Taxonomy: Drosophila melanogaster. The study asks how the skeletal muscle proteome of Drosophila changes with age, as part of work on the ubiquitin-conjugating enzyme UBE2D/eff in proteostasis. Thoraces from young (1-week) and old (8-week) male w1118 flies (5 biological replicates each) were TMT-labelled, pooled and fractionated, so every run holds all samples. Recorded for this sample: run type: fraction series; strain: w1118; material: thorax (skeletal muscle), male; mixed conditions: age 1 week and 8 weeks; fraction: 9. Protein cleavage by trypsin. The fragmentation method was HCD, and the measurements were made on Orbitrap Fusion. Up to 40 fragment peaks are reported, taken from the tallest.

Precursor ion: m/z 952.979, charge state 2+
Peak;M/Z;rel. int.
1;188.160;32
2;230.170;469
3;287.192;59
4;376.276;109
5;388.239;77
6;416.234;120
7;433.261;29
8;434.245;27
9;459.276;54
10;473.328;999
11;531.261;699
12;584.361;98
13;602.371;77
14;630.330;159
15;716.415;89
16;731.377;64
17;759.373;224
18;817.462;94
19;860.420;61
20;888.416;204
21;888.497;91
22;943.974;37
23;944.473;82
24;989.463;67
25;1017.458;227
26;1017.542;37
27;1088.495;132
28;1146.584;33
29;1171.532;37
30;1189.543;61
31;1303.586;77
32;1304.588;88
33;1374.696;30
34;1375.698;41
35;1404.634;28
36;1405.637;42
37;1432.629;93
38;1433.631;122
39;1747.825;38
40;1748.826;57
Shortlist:
  (tmt)-GEDVEEEATNEPK(tmt) (99%)
Elemental formula: C74[13C]8H131N17[15N]2O32
Calculated mass: 1903.9417 Da
Explained intensity: 95%
Bonds covered: 12 of 12
From protein: Limpet, isoform K (Lmpt, Q7KUQ6)
Location: 632-644
Measured neutral mass: 1903.943 Da
Order taken from the database: none
Ion assignments:
y1 376.28
y2 473.33
y3 602.37
y4 716.42
y5 817.46
y6 888.50
y7 1017.54
y8 1146.58
y10 1374.70
b1 287.19
b2 416.23
b3 531.26
b4 630.33
b5 759.37
b6 888.42
b7 1017.46
b8 1088.50
b9 1189.54
b10 1303.59
b11 1432.63
y3-H2O 584.36
b9-H2O 1171.53
a2 388.24
a5 731.38
a6 860.42
a7 989.46
a11 1404.63
precursor-H2O(2+) 943.97
precursor-NH3(2+) 944.47
tag ion 230.17
b10 13C 1304.59
y10 13C 1375.70
a11 13C 1405.64
b11 13C 1433.63